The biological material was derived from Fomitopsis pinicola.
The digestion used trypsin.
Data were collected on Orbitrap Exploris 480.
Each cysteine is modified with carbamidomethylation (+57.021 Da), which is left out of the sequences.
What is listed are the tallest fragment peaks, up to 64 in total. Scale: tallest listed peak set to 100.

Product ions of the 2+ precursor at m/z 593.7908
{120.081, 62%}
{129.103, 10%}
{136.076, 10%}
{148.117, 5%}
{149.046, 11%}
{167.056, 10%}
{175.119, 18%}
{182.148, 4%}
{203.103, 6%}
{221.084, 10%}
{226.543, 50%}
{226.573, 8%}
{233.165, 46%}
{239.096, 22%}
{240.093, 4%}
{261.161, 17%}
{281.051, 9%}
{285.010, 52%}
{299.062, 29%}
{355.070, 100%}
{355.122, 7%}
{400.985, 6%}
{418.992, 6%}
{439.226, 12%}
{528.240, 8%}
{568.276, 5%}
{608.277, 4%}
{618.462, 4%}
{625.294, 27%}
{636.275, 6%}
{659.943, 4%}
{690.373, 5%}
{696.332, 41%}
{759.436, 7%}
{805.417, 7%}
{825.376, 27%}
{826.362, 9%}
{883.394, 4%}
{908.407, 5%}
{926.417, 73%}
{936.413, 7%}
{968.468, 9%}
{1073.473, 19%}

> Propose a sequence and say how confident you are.
IFTEAGETYR
P(correct): 0.99

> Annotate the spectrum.
120.081 is immonium F; 136.076 is immonium Y; 175.119 is y1+; 233.165 is a2+; 261.161 is b2+; 439.226 is y3+; 528.240 is y9-H2O++; 568.276 is y4+; 608.277 is y5-NH3+; 625.294 is y5+; 696.332 is y6+; 825.376 is y7+; 908.407 is y8-H2O+; 926.417 is y8+; 1073.473 is y9+